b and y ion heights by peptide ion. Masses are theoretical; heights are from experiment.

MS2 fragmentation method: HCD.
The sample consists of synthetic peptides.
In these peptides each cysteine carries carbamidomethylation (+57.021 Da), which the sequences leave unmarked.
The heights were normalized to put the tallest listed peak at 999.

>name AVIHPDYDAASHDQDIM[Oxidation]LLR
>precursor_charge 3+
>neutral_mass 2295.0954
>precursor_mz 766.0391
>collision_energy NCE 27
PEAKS
938.43=999 y16 2+
421.26=291 b4
693.35=166 y12 2+
1006.96=166 y17 2+
175.12=125 y1
1019.52=125 y8
171.11=83 b2
578.79=83 y9 2+
696.81=83 b13 2+
818.36=83 b15 2+
832.39=83 y14 2+
904.49=83 y7
911.43=83 b8
622.31=42 y10 2+
661.41=42 y5
1140.53=42 b11

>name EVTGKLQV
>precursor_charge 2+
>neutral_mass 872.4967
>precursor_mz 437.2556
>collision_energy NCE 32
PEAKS
645.39=999 y6
544.35=749 y5
229.12=520 b2
118.09=479 y1
628.37=312 b6
314.69=208 b6 2+
246.14=166 y2
487.32=166 y4
323.20=104 y6 2+
330.17=104 b3
359.23=104 y3
756.43=62 b7
744.46=42 y7

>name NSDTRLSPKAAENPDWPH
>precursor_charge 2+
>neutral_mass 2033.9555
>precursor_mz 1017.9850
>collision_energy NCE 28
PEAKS
253.13=999 y2
859.93=390 y15 2+
1596.76=320 b15
156.08=300 y1
891.92=290 b16 2+
439.21=250 y3
651.29=210 y5
798.88=180 b15 2+
1384.68=170 b13
1782.84=160 b16
774.37=150 b7
1270.64=110 b12
940.45=100 b17 2+
765.33=70 y6
999.52=60 b9
1036.45=60 y9
1261.60=60 y11
965.41=50 y8
1070.56=50 b10
1141.60=40 b11
574.26=30 b5
687.34=30 b6
692.84=30 b13 2+
741.37=30 b14 2+
894.37=30 y7
554.24=20 y4

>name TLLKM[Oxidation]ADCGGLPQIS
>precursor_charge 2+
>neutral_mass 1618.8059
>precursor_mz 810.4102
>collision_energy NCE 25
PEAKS
444.25=999 y4
1176.58=879 b11
701.35=200 b13 2+
757.89=140 b14 2+
588.79=70 b11 2+
1063.49=70 b10
215.14=60 b2
789.42=60 b7
219.13=50 y2
532.25=40 b10 2+
1401.69=40 b13
328.22=30 b3
347.19=30 y3
557.33=30 y5
674.39=30 b6
949.45=30 b8
603.35=20 b5
703.34=20 y13 2+
1006.47=20 b9
456.32=10 b4
614.35=10 y6

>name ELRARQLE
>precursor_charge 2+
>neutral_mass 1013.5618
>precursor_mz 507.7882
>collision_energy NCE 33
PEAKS
443.27=999 y7 2+
616.34=130 y5
434.26=120 b7 2+
148.06=110 y1
377.72=100 b6 2+
313.69=80 b5 2+
386.72=70 y6 2+
261.14=60 y2
399.24=40 b3
545.30=40 y4
626.37=40 b5
243.13=30 b2

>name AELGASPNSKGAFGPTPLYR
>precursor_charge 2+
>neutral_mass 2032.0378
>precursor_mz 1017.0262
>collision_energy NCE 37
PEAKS
1078.57=999 y10
1504.79=589 y14
803.44=509 y7
201.09=390 b2
950.51=350 y8
548.32=330 y4
1206.66=250 y11
175.12=230 y1
1293.69=210 y12
746.42=200 y6
752.90=180 y14 2+
1021.55=160 y9
371.19=140 b4
1591.82=140 y15
1407.74=120 y13
338.18=90 y2
314.17=60 b3
442.23=60 b5
603.84=60 y11 2+
796.41=60 y15 2+
860.44=60 y17 2+
916.99=60 y18 2+
1719.88=60 y17
529.26=40 b6
647.35=40 y12 2+
1662.86=40 y16
1083.54=30 b12
649.37=20 y5
704.37=20 y13 2+